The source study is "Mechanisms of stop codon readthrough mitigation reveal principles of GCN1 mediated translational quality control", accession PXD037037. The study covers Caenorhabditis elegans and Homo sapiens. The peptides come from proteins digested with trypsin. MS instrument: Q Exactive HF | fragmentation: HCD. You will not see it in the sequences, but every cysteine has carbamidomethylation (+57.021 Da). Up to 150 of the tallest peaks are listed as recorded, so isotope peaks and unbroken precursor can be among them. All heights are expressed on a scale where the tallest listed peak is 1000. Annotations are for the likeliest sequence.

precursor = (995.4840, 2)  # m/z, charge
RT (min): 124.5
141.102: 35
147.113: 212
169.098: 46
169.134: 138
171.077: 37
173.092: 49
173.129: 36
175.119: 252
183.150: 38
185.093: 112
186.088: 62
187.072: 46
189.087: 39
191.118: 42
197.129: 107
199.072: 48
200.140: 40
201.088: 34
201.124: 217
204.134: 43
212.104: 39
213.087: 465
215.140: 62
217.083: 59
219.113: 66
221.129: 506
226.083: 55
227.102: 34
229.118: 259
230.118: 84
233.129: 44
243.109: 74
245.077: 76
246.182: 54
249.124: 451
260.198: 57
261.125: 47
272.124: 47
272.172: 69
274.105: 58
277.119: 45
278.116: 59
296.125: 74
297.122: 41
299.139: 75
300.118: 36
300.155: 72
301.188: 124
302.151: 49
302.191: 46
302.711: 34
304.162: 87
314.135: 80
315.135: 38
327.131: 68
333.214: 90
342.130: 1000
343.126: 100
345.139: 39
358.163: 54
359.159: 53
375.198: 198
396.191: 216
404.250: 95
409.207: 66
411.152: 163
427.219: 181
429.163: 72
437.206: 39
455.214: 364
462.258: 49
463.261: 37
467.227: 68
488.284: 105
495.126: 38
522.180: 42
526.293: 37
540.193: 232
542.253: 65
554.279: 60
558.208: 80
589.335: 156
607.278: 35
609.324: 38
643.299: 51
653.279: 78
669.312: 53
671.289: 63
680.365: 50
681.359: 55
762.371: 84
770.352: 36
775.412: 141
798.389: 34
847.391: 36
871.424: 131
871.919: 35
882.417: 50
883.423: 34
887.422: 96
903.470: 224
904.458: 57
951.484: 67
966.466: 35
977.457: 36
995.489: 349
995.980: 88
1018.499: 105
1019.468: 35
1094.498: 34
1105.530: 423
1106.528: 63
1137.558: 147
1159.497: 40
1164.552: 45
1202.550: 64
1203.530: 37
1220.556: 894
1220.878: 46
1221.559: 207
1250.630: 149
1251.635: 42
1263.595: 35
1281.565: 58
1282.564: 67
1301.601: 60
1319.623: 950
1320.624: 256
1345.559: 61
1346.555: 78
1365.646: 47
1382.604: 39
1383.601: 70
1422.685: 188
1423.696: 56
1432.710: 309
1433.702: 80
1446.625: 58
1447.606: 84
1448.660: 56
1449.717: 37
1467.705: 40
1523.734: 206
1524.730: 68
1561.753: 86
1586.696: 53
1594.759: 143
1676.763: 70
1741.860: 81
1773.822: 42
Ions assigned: 221.129 (a2), 249.124 (b2), 396.191 (b3), 147.113 (y1), 1523.734 (y14), 1422.685 (y13), 1250.630 (y11), 1137.558 (y10), 1594.759 (y15), 871.424 (y16 2+), 404.250 (y4), 762.371 (y14 2+), 1741.860 (y16), 300.155 (internal IGE), 467.227 (b4), 1524.730 (y14 13C), 951.484 (y8), 274.105 (internal TGD), 260.198 (y2), 1423.696 (y13 13C), 1586.696 (b14), 1365.646 (y12), 1251.635 (y11 13C), 345.139 (internal ATGD), 871.919 (y16 2+ 13C), 607.278 (b6-H2O)
Candidate: TFFATGDIGEFREDGSLK (confidence 99%)
Mods: none
Elemental formula: C89H132N22O30
Monoisotopic mass: 1988.9480 Da
Error: +2.8 ppm
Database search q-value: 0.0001
From protein: long-chain-fatty-acid--CoA ligase (acs-17, A0A4V0ING4)
Taxon: Caenorhabditis elegans
Observed mass: 1988.953 Da
Order not fixed by the main ion series: T1-F2, G9-E10, F11-D14, G15-S16
Looks chimeric with: ESPDEIVDSDQWTLAER (2+, m/z 995.46): 175.119 (y1), 217.083 (b2), 304.162 (y2), 314.135 (b3), 375.198 (y3), 429.163 (b4), 488.284 (y4), 558.208 (b5), 671.289 (b6), 770.352 (b7), 775.412 (y6), 903.470 (y7), 1018.499 (y8), 1105.530 (y9), 1220.556 (y10), 1319.623 (y11), 1432.710 (y12), 1561.753 (y13), 1773.822 (y15)